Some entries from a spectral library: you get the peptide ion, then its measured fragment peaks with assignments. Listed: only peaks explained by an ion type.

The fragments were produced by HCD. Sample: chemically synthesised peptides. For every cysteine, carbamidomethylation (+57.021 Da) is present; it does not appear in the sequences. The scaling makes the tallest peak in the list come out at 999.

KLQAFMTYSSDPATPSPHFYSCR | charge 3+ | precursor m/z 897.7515
270.145; 173 (PAT internal) / 483.716; 185 (y7++) / 575.757; 605 (y9++) / 585.239; 120 (y4) / 626.286; 287 (y10++) / 701.332; 133 (y12-H2O++) / 701.824; 133 (y12-NH3++) / 710.327; 999 (y12++) / 732.317; 113 (y5) / 771.369; 164 (b14++) /
820.447; 177 (b7) / 854.877; 93 (y15++) / 891.757; 391 (parent-H2O+++) / 966.433; 202 (y7) / 983.502; 97 (b8) / 986.930; 203 (y17++) / 1052.444; 136 (y18++) / 1053.461; 253 (y8) / 1070.521; 99 (b9) / 1125.998; 155 (y19++) /
1150.508; 814 (y9) / 1161.504; 93 (y20++) / 1162.014; 149 (y20++ iso1) / 1272.599; 721 (b11) / 1273.582; 425 (y22-NH3++) / 1419.627; 102 (y12) / 1541.718; 98 (b14)
Confidence: very strong, 99%

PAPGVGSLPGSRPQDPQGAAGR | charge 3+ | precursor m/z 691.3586
127.087; 43 (PG-CO internal) / 141.102; 163 (a2) / 155.081; 285 (PG internal) / 158.092; 15 (y1-NH3) / 169.097; 101 (b2) / 175.119; 44 (y1) / 226.119; 31 (PQ internal) / 244.130; 16 (VGS internal) / 254.150; 99 (PGV internal) / 303.176; 17 (y3) /
311.170; 54 (PGVG internal) / 323.172; 26 (b4) / 431.233; 16 (y5) / 635.327; 45 (y20+++) / 639.323; 30 (y7-NH3) / 648.823; 23 (y13++) / 656.347; 999 (y7) / 688.835; 72 (y14-NH3++) / 697.349; 555 (y14++) / 753.892; 80 (y15++) /
797.406; 114 (y16++) / 816.911; 31 (y17-H2O++) / 825.918; 371 (y17++) / 875.449; 102 (y18++) / 894.957; 20 (y19-H2O++) / 895.446; 29 (y19-NH3++) / 903.962; 271 (y19++) / 952.490; 166 (y20++) / 988.013; 15 (y21++) / 988.515; 21 (y21++ iso1) /
1376.669; 35 (y14-NH3)
Confidence: very strong, 99%